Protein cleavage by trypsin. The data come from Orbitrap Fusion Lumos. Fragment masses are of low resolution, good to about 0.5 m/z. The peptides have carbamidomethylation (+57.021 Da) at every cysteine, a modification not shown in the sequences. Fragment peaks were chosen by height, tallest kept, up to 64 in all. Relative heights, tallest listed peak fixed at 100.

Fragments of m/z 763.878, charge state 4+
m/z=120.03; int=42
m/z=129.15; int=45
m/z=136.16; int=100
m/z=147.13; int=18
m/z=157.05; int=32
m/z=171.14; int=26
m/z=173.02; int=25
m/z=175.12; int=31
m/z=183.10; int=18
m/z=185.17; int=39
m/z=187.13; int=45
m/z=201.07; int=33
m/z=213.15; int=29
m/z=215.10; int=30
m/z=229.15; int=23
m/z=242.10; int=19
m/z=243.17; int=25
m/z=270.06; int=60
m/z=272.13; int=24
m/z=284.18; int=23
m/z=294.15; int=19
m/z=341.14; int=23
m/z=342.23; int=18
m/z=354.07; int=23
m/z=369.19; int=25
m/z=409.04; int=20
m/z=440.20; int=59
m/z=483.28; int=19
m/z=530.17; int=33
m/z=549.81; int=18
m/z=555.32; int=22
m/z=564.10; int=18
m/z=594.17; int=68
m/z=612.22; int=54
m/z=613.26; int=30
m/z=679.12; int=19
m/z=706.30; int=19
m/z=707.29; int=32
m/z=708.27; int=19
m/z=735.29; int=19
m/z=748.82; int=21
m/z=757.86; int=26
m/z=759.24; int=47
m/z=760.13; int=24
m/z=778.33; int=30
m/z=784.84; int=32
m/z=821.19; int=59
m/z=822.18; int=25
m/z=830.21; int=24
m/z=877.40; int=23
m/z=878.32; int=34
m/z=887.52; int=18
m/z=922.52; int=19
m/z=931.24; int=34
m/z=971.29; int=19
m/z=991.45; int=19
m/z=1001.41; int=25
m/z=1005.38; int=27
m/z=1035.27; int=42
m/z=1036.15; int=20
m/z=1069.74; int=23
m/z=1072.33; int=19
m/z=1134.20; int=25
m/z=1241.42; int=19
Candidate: GVIVAM(ox)TLIEAEAAVHDMLAGNAFGDAGHR [leaning]; GVIVAMTLIEAEAAVHDM(ox)LAGNAFGDAGHR [doubtful]; GVIVAMTLEEAEAAVHDMLAGNAFGDAGHR [doubtful]
Peaks accounted for under the best match:
y1: 175.12
y5: 555.32
y6: 612.22
y7: 759.24
y8: 830.21
y10: 1001.41
y11: 1072.33
y15 2+: 784.84
y20 2+: 1005.38
b2: 157.05
b3: 270.06
b19 2+: 991.45
a2: 129.15
a3: 242.10
y3 2+ or b4 2+: 185.17
y2-H2O or b6 2+: 294.15
y3 or b4: 369.19
y4 or b5: 440.20
immonium F: 120.03
y7 13C: 760.13